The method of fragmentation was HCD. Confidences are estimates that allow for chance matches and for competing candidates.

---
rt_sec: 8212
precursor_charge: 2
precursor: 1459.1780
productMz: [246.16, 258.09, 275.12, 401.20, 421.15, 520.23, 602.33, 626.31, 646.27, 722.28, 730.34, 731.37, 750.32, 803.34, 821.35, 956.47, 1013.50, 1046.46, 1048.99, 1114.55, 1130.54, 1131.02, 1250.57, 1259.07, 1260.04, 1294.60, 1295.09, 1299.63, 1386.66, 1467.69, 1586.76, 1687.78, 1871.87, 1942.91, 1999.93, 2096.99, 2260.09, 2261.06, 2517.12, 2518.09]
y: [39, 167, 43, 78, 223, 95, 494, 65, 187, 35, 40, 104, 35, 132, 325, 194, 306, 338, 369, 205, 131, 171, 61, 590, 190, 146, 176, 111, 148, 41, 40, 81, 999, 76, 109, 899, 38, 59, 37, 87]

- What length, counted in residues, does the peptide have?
  Peptide length = 29 residues.

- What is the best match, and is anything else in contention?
  VTEAPC[Carbamidomethyl]YPGAPSTEASGQTGPQEPTSARA, very high

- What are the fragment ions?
  y2 (246.16); int(PC[Carbamidomethyl]) (258.09); b4 (401.20); int(PC[Carbamidomethyl]Y) (421.15); y6 (602.33); y7 (731.37); b7-H2O (803.34); b7 (821.35); y9 (956.47); y10 (1013.50); b10 (1046.46); y22 2+ (1048.99); y11 (1114.55); y23 2+ (1130.54); y25-NH3 2+ (1250.57); y25 2+ (1259.07); y13 (1299.63); y14 (1386.66); y17 (1687.78); y19 (1871.87); y20 (1942.91); y21 (1999.93); y22 (2096.99); y25 (2517.12)

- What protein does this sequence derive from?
  Alpha-taxilin (TXLNA, P40222), residues 518 to 546.